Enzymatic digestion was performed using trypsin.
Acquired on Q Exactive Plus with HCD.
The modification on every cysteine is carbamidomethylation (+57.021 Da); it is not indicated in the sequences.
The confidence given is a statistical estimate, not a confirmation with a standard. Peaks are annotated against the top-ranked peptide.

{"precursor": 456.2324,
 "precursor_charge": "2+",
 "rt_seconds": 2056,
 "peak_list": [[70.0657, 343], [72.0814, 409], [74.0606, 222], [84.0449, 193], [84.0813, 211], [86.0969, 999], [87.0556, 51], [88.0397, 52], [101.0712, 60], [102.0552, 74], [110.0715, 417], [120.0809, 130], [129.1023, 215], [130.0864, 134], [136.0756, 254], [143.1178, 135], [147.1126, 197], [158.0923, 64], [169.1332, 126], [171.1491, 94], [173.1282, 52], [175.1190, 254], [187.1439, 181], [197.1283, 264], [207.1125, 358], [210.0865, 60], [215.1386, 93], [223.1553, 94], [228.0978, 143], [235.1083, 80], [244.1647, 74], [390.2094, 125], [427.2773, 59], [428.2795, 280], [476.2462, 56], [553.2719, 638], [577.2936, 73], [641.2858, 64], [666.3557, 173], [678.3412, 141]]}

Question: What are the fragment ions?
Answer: 175.1190 y1 +R, 390.2094 y3 +NT, 553.2719 y4 +Y, 666.3557 y5 +I, 158.0923 y1-NH3, 228.0978 b3-H2O, 74.0606 T immonium, 86.0969 L/I immonium, 87.0556 N immonium, 136.0756 Y immonium

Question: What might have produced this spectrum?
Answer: GSTIYNTR, very strong